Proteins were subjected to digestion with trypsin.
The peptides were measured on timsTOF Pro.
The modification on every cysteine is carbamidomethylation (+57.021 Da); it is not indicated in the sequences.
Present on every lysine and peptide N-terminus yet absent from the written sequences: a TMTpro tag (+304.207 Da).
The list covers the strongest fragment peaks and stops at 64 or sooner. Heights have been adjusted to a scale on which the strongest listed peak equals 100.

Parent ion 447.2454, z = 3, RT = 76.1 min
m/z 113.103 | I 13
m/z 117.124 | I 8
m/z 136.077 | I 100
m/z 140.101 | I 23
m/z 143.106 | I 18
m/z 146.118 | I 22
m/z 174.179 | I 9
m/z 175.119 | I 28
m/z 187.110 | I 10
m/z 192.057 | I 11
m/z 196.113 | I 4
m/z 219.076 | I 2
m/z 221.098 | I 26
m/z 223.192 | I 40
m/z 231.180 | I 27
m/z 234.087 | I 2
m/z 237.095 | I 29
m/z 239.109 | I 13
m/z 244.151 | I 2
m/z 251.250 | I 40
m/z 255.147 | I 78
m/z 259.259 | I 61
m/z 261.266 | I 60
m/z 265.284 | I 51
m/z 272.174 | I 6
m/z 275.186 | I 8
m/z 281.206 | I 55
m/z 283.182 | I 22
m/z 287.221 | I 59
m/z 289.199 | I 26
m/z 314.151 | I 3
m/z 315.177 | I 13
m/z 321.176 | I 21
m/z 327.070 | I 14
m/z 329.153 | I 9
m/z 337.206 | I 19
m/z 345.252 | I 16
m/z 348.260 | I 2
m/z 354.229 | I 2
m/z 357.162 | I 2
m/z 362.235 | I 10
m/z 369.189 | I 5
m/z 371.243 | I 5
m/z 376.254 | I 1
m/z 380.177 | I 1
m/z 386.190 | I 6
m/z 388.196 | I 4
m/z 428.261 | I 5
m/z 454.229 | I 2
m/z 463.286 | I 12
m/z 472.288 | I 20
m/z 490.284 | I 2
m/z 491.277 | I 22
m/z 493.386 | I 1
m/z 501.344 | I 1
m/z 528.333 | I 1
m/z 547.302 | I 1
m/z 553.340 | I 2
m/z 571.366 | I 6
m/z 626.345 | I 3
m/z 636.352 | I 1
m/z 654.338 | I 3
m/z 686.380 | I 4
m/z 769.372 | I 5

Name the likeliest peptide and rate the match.
#1 GEYDVTVPR | near certain, 99%

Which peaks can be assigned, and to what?
imm Y = 136.077; y1 = 175.119; y2-NH3 = 255.147; y2 = 272.174; b1 = 362.235; y3 = 371.243; a2 = 463.286; y4 = 472.288; b2 = 491.277; y5-H2O = 553.340; y5 = 571.366; a3 = 626.345; b3 = 654.338; y6 = 686.380; b4 = 769.372

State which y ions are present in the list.
y1, y2, y3, y4, y5 and y6.

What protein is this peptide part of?
Neuroblast differentiation-associated protein AHNAK isoform X20 (Ahnak, A0A9J7GVT0), residues 834 to 842; it is shared, with other genes numbering 1.

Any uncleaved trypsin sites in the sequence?
None present.